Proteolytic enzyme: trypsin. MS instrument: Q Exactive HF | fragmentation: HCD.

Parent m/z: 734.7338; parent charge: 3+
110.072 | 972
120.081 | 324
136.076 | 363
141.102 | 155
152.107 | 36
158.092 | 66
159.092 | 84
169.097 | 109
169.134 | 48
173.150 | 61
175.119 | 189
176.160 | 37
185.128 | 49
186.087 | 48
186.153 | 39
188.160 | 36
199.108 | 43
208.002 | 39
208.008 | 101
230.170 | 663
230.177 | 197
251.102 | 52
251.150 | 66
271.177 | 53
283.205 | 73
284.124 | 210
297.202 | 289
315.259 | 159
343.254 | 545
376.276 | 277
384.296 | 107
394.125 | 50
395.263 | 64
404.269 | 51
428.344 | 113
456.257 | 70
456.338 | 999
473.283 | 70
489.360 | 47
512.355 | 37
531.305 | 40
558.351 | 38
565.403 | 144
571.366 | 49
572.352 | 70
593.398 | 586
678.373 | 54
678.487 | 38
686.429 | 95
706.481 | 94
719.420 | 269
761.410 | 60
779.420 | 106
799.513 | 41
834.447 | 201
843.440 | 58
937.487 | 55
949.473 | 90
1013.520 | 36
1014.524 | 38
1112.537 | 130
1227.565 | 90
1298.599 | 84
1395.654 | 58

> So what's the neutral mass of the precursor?
Mass (neutral) 2201.180 Da, computed as (m/z − 1.00728) × 3.

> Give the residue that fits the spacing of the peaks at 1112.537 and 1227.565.
gap=115.028; residue=aspartate (D); residue mass=115.027

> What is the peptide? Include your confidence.
[+229.1629]-LIHLTPADYDDFVNAIR
ID confidence: secure, 99%

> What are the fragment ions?
456.34 = b2; 110.07 = immonium H; 230.17 = intact tag; 593.40 = b3; 343.25 = b1; 136.08 = immonium Y; 120.08 = immonium F; 297.20 = b3 2+; 719.42 = y6; 284.12 = int. PAD; 834.45 = y7; 175.12 = y1; 315.26 = a1; 141.10 = int. PA-CO; 565.40 = a3; 1112.54 = y9; 428.34 = a2; 169.10 = int. PA; 706.48 = b4; 949.47 = y8; 1227.57 = y10; 1298.60 = y11; 456.26 = y4-NH3; 473.28 = y4; 572.35 = y5; 251.15 = int. IH; 158.09 = y1-NH3; 395.26 = b5-H2O 2+; 1395.65 = y12; 271.18 = y2-NH3; 404.27 = b5 2+; 394.13 = int. DYD; 185.13 = int. AI; 186.09 = int. NA; 199.11 = int. TP; 678.49 = a4